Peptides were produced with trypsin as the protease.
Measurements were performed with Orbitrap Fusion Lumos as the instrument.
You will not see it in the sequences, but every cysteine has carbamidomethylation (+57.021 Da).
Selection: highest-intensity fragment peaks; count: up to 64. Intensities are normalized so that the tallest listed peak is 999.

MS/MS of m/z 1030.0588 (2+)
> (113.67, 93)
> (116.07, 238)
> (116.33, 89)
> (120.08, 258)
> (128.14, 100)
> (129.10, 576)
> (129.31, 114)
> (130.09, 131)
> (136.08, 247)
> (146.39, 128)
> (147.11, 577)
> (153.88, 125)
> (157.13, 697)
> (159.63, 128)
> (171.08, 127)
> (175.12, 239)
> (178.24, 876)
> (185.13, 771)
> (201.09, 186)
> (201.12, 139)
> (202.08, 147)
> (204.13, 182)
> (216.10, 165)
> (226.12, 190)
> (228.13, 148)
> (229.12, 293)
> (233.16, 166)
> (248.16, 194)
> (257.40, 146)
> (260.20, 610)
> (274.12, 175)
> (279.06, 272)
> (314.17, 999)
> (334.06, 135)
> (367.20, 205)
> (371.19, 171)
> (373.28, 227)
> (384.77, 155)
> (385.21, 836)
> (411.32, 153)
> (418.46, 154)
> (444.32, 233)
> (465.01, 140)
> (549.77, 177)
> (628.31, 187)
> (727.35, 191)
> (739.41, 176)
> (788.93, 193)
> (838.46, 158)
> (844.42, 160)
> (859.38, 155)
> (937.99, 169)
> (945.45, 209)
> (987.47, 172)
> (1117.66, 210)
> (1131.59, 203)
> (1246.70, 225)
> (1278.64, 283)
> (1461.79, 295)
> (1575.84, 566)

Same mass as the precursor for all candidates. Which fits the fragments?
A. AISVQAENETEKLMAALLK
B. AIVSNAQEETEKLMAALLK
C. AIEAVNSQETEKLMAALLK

Answer: C (AIEAVNSQETEKLMAALLK).

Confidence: 0.99
Peak annotations: {"y1-H2O": 129.10, "y1-NH3": 130.09, "y1": 147.11, "a2": 157.13, "b2": 185.13, "internal-EA": 201.09, "internal-NS": 202.08, "internal-SQ": 216.10, "y2": 260.20, "internal-MAA": 274.12, "b3": 314.17, "b4-H2O": 367.20, "y3": 373.28, "b4": 385.21, "y4": 444.32, "y17(2+)": 937.99, "y10": 1117.66, "y11": 1246.70, "y13": 1461.79, "y14": 1575.84}